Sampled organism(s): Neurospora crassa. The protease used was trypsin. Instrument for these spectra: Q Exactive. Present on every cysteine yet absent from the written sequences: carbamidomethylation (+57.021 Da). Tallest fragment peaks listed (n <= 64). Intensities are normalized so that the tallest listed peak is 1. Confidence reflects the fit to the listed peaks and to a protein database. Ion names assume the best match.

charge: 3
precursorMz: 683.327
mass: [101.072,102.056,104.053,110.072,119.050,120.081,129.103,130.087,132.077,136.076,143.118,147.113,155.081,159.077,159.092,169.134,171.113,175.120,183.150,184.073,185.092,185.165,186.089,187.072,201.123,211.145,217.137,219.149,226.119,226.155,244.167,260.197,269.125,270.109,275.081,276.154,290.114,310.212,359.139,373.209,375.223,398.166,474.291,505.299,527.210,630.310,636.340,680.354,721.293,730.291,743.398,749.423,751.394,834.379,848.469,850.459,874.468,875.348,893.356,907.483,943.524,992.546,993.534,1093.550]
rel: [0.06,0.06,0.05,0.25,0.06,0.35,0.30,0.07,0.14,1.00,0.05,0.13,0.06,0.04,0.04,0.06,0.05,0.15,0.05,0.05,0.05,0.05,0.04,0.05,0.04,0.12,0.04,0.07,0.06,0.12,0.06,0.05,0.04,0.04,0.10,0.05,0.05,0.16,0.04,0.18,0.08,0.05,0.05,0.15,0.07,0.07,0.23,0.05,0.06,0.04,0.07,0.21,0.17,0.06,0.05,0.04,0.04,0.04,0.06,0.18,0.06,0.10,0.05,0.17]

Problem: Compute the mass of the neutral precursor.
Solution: That works out to 2046.959 Da: (m/z − 1.00728) × 3.

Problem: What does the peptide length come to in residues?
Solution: It has 19 residues.

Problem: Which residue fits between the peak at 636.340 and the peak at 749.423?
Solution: The observed gap, 113.083, agrees with the residue mass of leucine or isoleucine (L/I), 113.084.

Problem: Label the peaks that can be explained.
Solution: 147.113: y1, 260.197: y2, 505.299: y5, 636.340: y6, 749.423: y7, 992.546: y10, 187.072: b2, 129.103: y1-18, 130.087: y1-17, 270.109: b3-18, 398.166: b4-18, 527.210: b5-18, 875.348: b8-18, 102.056: a1, 159.077: a2, 101.072: imm(Q), 104.053: imm(M), 136.076: imm(Y)

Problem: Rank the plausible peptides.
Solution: EGTQEANYYGSVIMGSTIK
Probability correct: 99%

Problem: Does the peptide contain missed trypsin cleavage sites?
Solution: Missed sites: 0.

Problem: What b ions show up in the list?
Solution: b2.

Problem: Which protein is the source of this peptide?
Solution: inositol-3-phosphate synthase (inl, Q1K6Y9), residues 111 to 129.